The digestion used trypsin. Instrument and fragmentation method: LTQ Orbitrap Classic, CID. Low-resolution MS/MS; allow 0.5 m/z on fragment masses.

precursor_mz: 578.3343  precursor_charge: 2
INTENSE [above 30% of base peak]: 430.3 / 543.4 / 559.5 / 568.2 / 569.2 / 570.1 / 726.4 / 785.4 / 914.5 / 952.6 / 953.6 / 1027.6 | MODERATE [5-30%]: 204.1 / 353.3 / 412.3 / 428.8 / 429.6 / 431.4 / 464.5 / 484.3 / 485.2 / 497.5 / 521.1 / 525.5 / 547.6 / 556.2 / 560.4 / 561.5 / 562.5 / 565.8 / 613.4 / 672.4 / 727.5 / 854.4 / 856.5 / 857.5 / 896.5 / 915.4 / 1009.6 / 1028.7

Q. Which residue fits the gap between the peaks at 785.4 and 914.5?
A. The residue mass of glutamate (E) is 129.0, which matches the gap of 129.1.

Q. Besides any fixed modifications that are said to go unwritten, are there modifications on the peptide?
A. Modifications to report: none.

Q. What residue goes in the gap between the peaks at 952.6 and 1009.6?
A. Observed 57.0, residue mass 57.0, matched to glycine (G).

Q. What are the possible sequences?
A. {"KLEIEIPEGK": "99%"}

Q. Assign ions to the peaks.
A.
204.1 y(2)
353.3 b(3)-H2O
412.3 y(4)-H2O or b(7)^2
430.3 y(4)
431.4 y(4)+i
484.3 b(4)
543.4 y(5)
569.2 precursor-H2O^2
613.4 b(5)
672.4 y(6)
726.4 b(6)
727.5 b(6)+i
785.4 y(7)
896.5 y(8)-H2O
914.5 y(8)
915.4 y(8)+i
952.6 b(8)
953.6 b(8)+i
1009.6 b(9)
1027.6 y(9)
1028.7 y(9)+i

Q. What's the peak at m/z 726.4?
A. Peak m/z 726.4 -> b(6): the first 6 residues (KLEIEI), charge 1+.

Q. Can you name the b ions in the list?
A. b4, b5, b6, b8 and b9.

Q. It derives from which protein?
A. Uncharacterized protein (K0H07_08500, A0AAW4Z5D7), residues 5 to 14 (other genes whose proteins hold it: 4).